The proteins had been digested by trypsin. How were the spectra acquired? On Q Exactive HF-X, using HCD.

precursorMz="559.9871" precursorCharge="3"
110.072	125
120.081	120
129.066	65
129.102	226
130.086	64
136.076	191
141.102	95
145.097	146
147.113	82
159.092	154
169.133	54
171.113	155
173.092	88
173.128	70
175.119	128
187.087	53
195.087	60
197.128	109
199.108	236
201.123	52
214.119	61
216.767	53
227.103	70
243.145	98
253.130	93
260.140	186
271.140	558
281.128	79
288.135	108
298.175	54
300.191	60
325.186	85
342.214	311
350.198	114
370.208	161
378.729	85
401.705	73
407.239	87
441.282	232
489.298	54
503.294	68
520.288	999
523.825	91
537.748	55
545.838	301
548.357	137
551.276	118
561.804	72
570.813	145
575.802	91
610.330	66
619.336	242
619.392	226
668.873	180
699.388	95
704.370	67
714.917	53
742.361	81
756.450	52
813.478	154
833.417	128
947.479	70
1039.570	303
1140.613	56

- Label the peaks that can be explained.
  110.072 immonium H
120.081 immonium F
169.133 internal VP-28
171.113 internal PT-28
175.119 y1
195.087 internal GH
197.128 internal VP
199.108 internal PT
227.103 internal PE
298.175 internal VPT
325.186 b2-17
342.214 b2
378.729 y6^2
407.239 y7^2
441.282 b3
520.288 y9^2
548.357 y4
561.804 y10-18^2
570.813 y10^2
610.330 y11-18^2
619.336 y11^2
619.392 y5
668.873 y12^2
756.450 y6
813.478 y7
1039.570 y9
1140.613 y10

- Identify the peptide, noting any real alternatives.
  {"VK(gg)VPTPEGHAFILR": "99%"}

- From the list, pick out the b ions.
  b2 and b3.

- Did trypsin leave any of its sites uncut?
  None.

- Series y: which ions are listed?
  y1, y4, y5, y6, y7, y9, y10, y11 and y12.